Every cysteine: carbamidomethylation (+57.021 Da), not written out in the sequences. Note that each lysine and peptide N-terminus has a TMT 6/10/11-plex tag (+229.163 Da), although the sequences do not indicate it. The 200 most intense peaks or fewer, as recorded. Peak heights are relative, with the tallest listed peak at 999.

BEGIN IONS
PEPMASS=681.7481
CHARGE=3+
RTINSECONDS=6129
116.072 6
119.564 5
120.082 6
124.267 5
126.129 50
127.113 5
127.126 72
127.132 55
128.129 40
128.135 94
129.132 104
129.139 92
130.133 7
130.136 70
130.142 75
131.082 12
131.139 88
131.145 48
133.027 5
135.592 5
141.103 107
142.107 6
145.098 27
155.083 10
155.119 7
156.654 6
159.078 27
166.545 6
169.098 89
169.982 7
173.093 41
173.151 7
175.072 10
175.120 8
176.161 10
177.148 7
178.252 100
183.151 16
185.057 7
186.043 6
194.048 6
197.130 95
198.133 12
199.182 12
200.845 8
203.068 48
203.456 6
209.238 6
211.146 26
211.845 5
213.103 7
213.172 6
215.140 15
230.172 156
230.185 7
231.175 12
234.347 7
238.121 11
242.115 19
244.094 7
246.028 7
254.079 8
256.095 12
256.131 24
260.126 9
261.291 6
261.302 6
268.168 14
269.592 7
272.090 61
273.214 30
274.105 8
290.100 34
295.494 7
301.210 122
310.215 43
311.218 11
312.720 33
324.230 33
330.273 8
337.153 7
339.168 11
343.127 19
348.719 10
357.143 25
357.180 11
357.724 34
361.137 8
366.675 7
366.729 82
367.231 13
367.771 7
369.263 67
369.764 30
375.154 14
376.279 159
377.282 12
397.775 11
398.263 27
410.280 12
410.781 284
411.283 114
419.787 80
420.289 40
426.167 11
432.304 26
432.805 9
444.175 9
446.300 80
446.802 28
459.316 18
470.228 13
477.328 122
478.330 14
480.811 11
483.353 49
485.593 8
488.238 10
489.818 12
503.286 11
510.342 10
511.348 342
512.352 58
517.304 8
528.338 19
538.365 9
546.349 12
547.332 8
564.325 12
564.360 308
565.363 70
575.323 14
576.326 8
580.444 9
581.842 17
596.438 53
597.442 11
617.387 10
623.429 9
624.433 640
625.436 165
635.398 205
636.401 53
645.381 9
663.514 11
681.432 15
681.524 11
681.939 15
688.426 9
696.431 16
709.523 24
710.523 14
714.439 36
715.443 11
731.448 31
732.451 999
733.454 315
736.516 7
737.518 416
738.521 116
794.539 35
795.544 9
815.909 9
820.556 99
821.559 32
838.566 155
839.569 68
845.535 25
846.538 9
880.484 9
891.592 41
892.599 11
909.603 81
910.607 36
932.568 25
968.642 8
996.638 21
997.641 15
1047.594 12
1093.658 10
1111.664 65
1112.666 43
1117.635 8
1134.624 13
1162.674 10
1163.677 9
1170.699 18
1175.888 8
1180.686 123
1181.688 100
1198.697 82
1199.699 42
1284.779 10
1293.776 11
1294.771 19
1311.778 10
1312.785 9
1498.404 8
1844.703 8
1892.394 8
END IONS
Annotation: 376.279 -> y1, 477.328 -> y2, 564.360 -> y3, 635.398 -> y4, 732.451 -> y5, 366.729 -> y5²⁺, 845.535 -> y6, 932.568 -> y7, 1047.594 -> y8, 1134.624 -> y9, 301.210 -> b1, 398.263 -> b2, 511.348 -> b3, 624.433 -> b4, 737.518 -> b5, 838.566 -> b6, 909.603 -> b7, 996.638 -> b8, 1111.664 -> b9, 1198.697 -> b10, 1311.778 -> b11, 459.316 -> y2-H2O, 546.349 -> y3-H2O, 547.332 -> y3-NH3, 617.387 -> y4-H2O, 714.439 -> y5-H2O, 357.724 -> y5-H2O²⁺, 820.556 -> b6-H2O, 891.592 -> b7-H2O, 1093.658 -> b9-H2O, 1180.686 -> b10-H2O, 1293.776 -> b11-H2O, 273.214 -> a1, 483.353 -> a3, 596.438 -> a4, 709.523 -> a5, 968.642 -> a8, 1170.699 -> a10, 131.082 -> int. AS-CO, 141.103 -> int. PA-CO, 145.098 -> int. TA-CO, 155.083 -> int. TA-H2O, 159.078 -> int. AS, 169.098 -> int. PA, 173.093 -> int. TA, 175.072 -> int. SD-CO, 183.151 -> int. PI-CO, 185.057 -> int. SD-H2O, 197.130 -> int. LT-H2O, 203.068 -> int. SD, 211.146 -> int. PI, 215.140 -> int. LT, 238.121 -> int. PAS-H2O, 242.115 -> int. TAS-H2O, 256.095 -> int. ASD-H2O, 256.131 -> int. PAS, 260.126 -> int. TAS, 272.090 -> int. SDS-H2O, 274.105 -> int. ASD, 290.100 -> int. SDS, 324.230 -> int. PIL, 357.180 -> int. PAST, 361.137 -> int. ASDS, 375.154 -> int. TASD, 538.365 -> int. PILLT, 230.172 -> cleaved tag, 126.129 -> tag reporter, 127.126 -> tag reporter, 127.132 -> tag reporter, 128.129 -> tag reporter, 128.135 -> tag reporter, 129.132 -> tag reporter, 129.139 -> tag reporter, 130.133 -> tag reporter, 130.136 -> tag reporter, 130.142 -> tag reporter, 131.139 -> tag reporter, 131.145 -> tag reporter, 142.107 -> int. PA-CO iso1, 198.133 -> int. LT-H2O iso1, 231.175 -> cleaved tag iso1, 367.231 -> y5²⁺ iso1, 377.282 -> y1 iso1, 478.330 -> y2 iso1, 512.352 -> b3 iso1, 565.363 -> y3 iso1, 597.442 -> a4 iso1, 625.436 -> b4 iso1, 636.401 -> y4 iso1, 710.523 -> a5 iso1, 715.443 -> y5-H2O iso1, 733.454 -> y5 iso1, 738.521 -> b5 iso1, 821.559 -> b6-H2O iso1, 839.569 -> b6 iso1, 846.538 -> y6 iso1, 892.599 -> b7-H2O iso1, 910.607 -> b7 iso1, 997.641 -> b8 iso1, 1112.666 -> b9 iso1, 1181.688 -> b10-H2O iso1, 1199.699 -> b10 iso1, 1312.785 -> b11 iso1
First choice: APILLTASDSLPASTK (0.99)
Formula: C86[13C]8H161N19[15N]2O28
Monoisotopic mass: 2042.2029 Da
Mass error: +9.6 ppm
Intensity explained: 81%
Bonds covered: 15 of 15
Protein: Ig domain protein group 2 domain protein (Dhaf_4728, B8FYX1)
Residues: 81-96
Species: Desulfitobacterium hafniense
Observed mass: 2042.222 Da
Stretches of unproven order: none

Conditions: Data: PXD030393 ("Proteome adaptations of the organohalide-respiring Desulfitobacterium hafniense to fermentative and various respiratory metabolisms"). Sample source (organism): Desulfitobacterium hafniense DCB-2. Recorded for this sample: strain: DCB-2; material: cells; extract: OFF-Gel peptide fraction; fraction: 04. The digestion used trypsin. Instrument and fragmentation method: Orbitrap Fusion Lumos, HCD.